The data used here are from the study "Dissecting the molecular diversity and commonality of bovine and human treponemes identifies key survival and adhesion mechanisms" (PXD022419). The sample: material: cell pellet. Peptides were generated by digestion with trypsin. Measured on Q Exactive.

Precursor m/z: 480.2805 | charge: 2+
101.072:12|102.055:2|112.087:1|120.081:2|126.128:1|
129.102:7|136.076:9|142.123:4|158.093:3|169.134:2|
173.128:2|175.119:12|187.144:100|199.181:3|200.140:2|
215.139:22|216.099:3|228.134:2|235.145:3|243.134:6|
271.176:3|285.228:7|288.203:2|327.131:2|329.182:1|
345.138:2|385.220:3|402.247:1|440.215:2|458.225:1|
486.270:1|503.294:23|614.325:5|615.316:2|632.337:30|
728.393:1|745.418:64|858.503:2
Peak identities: 102.055 [immonium E], 112.087 [immonium R-NH3], 158.093 [y1-NH3], 175.119 [y1], 187.144 [a2], 200.140 [internal NL-CO], 215.139 [b2], 216.099 [internal TN], 228.134 [internal NL], 243.134 [internal LE], 271.176 [y2-NH3], 288.203 [y2], 327.131 [internal ETN-H2O], 329.182 [internal TNL], 345.138 [internal ETN], 385.220 [y3-NH3], 402.247 [y3], 458.225 [internal LETN], 486.270 [y4-NH3], 503.294 [y4], 614.325 [y5-H2O], 615.316 [y5-NH3], 632.337 [y5], 728.393 [y6-NH3], 745.418 [y6], 858.503 [y7]
Peptide call: TLLETNLR (near certain, 99%)
Share of listed intensity explained: 84%; Cleavages seen: 7 of 7; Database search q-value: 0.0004